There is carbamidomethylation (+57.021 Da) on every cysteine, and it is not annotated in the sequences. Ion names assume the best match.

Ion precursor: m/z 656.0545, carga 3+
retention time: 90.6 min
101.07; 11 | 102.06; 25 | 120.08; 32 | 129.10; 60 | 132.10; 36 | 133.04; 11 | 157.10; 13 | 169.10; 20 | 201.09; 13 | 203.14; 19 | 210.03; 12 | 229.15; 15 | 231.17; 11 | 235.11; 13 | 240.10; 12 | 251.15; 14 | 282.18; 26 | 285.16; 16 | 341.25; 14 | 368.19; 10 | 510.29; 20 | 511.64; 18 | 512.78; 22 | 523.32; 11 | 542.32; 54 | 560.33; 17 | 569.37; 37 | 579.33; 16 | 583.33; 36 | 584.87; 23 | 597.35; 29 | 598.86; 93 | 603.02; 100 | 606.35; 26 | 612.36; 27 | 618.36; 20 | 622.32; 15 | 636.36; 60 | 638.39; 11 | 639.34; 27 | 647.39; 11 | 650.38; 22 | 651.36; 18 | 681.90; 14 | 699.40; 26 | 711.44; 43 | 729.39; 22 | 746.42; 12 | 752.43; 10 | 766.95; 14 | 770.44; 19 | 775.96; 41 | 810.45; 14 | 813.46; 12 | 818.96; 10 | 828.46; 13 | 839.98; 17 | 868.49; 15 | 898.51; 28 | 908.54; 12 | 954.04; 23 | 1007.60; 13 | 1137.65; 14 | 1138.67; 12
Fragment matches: 101.07: imm Q, 102.06: imm E, 132.10: y1, 133.04: imm C(cam), 231.17: y2, 285.16: internal QGV, 341.25: b3, 542.32: b9^2+, 598.86: b10^2+, 639.34: internal PKEQGV, 647.39: b11^2+, 650.38: precursor-NH3^3+, 699.40: y12^2+, 711.44: b12^2+, 729.39: b6, 752.43: y7-H2O, 766.95: b13-H2O^2+, 770.44: y7, 775.96: b13^2+, 810.45: b7-H2O, 813.46: y14^2+, 828.46: b7, 839.98: b14^2+, 868.49: b15^2+, 898.51: y16^2+
Sequence: K(me3)GIIDCVVRIPKEQGVL - 75% or something else - 25%

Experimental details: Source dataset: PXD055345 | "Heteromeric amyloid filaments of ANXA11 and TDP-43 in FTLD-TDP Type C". Sampled organism(s): Homo sapiens. The proteins were cleaved with chymotrypsin. Note that the data were acquired on Q Exactive Plus with HCD fragmentation.